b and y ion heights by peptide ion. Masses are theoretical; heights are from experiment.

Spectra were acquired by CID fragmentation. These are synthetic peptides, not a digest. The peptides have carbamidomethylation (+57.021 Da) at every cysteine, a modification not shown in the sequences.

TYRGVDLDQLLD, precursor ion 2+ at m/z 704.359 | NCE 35
247.129=0.09 y2|360.213=0.03 y3|421.219=0.05 b3|460.727=0.02 b8(2+)|488.271=0.04 y4|524.757=0.16 b9(2+)|
572.304=0.26 y10(2+)|577.309=0.11 b5|581.299=0.90 b10(2+)|603.298=0.04 y5|637.841=1.00 b11(2+)|692.336=0.07 b6|
716.383=0.02 y6|805.420=0.15 b7|831.409=0.04 y7|920.447=0.12 b8|987.499=0.03 y9|1048.506=0.18 b9|
1143.600=0.03 y10|1161.590=0.38 b10

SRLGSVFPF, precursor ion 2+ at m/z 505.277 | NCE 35
166.086=0.02 y1|263.139=0.75 y2|410.207=0.12 y3|414.246=0.02 b4|422.737=0.17 b8(2+)|600.346=0.13 b6|
747.415=1.00 b7|766.413=0.01 y7|844.468=0.02 b8

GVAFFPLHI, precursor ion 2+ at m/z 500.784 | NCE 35
157.097=0.12 b2|228.134=0.27 b3|269.161=0.02 y2|313.687=0.01 y5(2+)|375.203=0.40 b4|387.221=0.04 y6(2+)|
422.739=0.60 y7(2+)|435.237=0.05 b8(2+)|479.298=0.73 y4|522.271=0.40 b5|626.366=1.00 y5|732.408=0.02 b7|
773.434=0.50 y6|844.472=0.52 y7|869.467=0.02 b8

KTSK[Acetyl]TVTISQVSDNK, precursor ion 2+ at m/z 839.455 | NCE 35
261.156=0.20 y2|317.182=0.02 b3|376.183=0.06 y3|445.733=0.06 y8(2+)|451.271=0.01 b8(2+)|463.215=0.36 y4|
487.287=0.07 b4|494.787=0.02 b9(2+)|545.791=0.02 y10(2+)|558.817=0.03 b10(2+)|562.283=0.22 y5|588.335=0.07 b5|
596.314=0.02 y11(2+)|608.351=0.04 b11(2+)|651.867=0.08 b12(2+)|681.367=0.02 y12(2+)|687.404=0.41 b6|690.342=0.14 y6|
709.380=0.01 b13(2+)|724.883=0.03 y13(2+)|766.402=0.08 b14(2+)|775.407=0.18 y14(2+)|777.374=1.00 y7|788.451=0.22 b7|
890.458=0.34 y8|901.535=0.64 b8|988.567=0.12 b9|991.505=0.90 y9|1090.574=0.40 y10|1116.626=0.17 b10|
1191.622=0.51 y11|1215.694=0.48 b11|1302.726=0.09 b12|1361.727=0.09 y12|1417.753=0.59 b13|1448.759=0.32 y13|
1531.796=0.13 b14|1549.807=0.22 y14

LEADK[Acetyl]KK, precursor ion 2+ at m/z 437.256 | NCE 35
147.113=0.06 y1|243.134=0.32 b2|275.208=0.03 y2|300.155=0.02 b5(2+)|314.171=0.06 b3|316.192=0.28 y5(2+)|
364.203=0.02 b6(2+)|380.714=0.19 y6(2+)|429.198=0.61 b4|445.313=0.13 y3|560.340=0.15 y4|599.304=0.05 b5|
631.377=1.00 y5|727.398=0.08 b6|760.420=0.12 y6

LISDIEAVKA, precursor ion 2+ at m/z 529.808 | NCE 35
218.150=0.18 y2|227.175=0.21 b2|314.207=0.02 b3|317.218=0.02 y3|388.255=0.03 y4|429.234=0.04 b4|
473.266=0.01 y9(2+)|485.284=0.21 b9(2+)|517.298=0.06 y5|542.318=0.03 b5|630.382=0.03 y6|671.361=0.05 b6|
742.398=0.03 b7|745.409=0.05 y7|832.441=1.00 y8|841.467=0.41 b8|945.525=0.02 y9

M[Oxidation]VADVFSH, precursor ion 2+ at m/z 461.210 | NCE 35
156.077=0.04 y1|243.109=0.06 y2|247.111=0.28 b2|318.148=0.20 b3|387.693=0.03 y7(2+)|390.177=0.23 y3|
433.175=0.10 b4|489.246=0.12 y4|532.244=0.06 b5|604.273=0.31 y5|675.310=1.00 y6|679.312=0.02 b6|
766.344=0.02 b7|774.378=0.04 y7

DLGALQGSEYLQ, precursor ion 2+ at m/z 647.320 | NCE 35
229.118=0.02 b2|260.160=0.13 y2|286.140=0.04 b3|357.177=0.11 b4|423.224=0.14 y3|470.261=0.25 b5|
552.266=0.12 y4|598.320=0.35 b6|639.298=0.02 y5|655.341=0.04 b7|696.320=0.43 y6|742.373=0.12 b8|
824.378=0.34 y7|871.416=0.22 b9|937.463=0.11 y8|1008.500=0.02 y9|1034.479=0.33 b10|1065.521=0.02 y10|
1147.563=1.00 b11

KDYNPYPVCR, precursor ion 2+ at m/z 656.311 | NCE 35
244.129=0.03 b2|335.150=0.02 y2|396.197=0.01 y6(2+)|407.193=0.07 b3|434.218=0.01 y3|521.235=0.05 b4|
531.271=0.33 y4|569.255=0.02 b9(2+)|618.288=0.02 b5|694.334=0.07 y5|781.352=0.09 b6|791.387=1.00 y6|
905.430=0.18 y7|977.473=0.03 b8|1068.493=0.20 y8|1137.503=0.10 b9|1183.520=0.19 y9

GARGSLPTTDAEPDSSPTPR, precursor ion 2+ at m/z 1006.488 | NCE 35
373.219=0.01 y3|470.272=0.03 y4|478.743=0.01 b10(2+)|514.262=0.04 b11(2+)|542.305=0.04 b6|557.304=0.02 y5|
578.783=0.01 b12(2+)|627.310=0.03 b13(2+)|644.336=0.95 y6|740.405=0.01 b8|792.381=0.02 y15(2+)|820.382=0.02 b17(2+)|
841.453=0.02 b9|856.416=0.45 y8|864.408=0.01 y17(2+)|870.905=0.01 b18(2+)|919.432=0.01 b19(2+)|942.458=0.25 y18(2+)|
956.480=1.00 b10|977.977=0.02 y19(2+)|985.458=0.07 y9|1027.517=0.03 b11|1056.496=0.70 y10|1156.559=0.44 b12|
1171.523=0.05 y11|1272.570=0.04 y12|1368.639=0.91 b14|1455.671=0.03 b15|1470.671=0.10 y14|1542.703=0.04 b16|
1583.755=0.01 y15|1727.808=0.07 y17|1740.803=0.03 b18

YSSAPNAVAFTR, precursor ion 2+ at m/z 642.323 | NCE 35
251.103=0.07 b2|276.167=0.04 y2|338.135=0.03 b3|409.172=0.09 b4|423.235=0.09 y3|438.240=0.23 y8(2+)|
473.759=0.05 y9(2+)|494.272=0.21 y4|506.225=0.01 b5|517.275=0.05 y10(2+)|560.791=0.03 y11(2+)|593.341=0.10 y5|
620.267=0.02 b6|664.378=0.03 y6|691.305=0.02 b7|778.421=0.04 y7|790.373=0.05 b8|861.410=0.02 b9|
875.473=1.00 y8|946.510=0.08 y9|1008.479=0.02 b10|1033.542=0.19 y10|1120.575=0.02 y11

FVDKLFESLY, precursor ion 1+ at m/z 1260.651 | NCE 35
490.266=0.04 b4|603.350=0.15 b5|750.419=0.16 b6|879.461=0.34 b7|899.487=0.06 y7|966.493=0.21 b8|
1014.514=0.05 y8|1079.577=1.00 b9

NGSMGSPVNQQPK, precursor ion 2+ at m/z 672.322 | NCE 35
244.166=0.14 y2|259.104=0.05 b3|372.224=0.19 y3|390.144=0.03 b4|405.727=0.05 y7(2+)|447.166=0.04 b5|
500.283=0.18 y4|534.198=0.13 b6|543.274=0.15 y10(2+)|586.790=0.11 y11(2+)|614.326=0.18 y5|615.301=0.14 y12(2+)|
631.250=0.03 b7|713.394=0.05 y6|730.319=0.05 b8|810.447=1.00 y7|844.362=0.10 b9|897.479=0.25 y8|
954.500=0.63 y9|972.420=0.06 b10|1085.541=0.16 y10|1100.479=0.20 b11|1172.573=0.01 y11|1197.532=0.02 b12

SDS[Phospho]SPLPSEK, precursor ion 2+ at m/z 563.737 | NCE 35
203.066=0.10 b2|276.155=0.02 y2|335.692=0.05 y6(2+)|363.187=0.08 y3|370.065=0.04 b3|457.097=0.03 b4|
460.240=1.00 y4|462.707=0.04 y8(2+)|520.221=0.04 y9(2+)|554.149=0.95 b5|573.324=0.04 y5|667.233=0.20 b6|
670.377=0.49 y6|757.409=0.10 y7|851.318=0.01 b8|924.407=0.11 y8|980.361=0.05 b9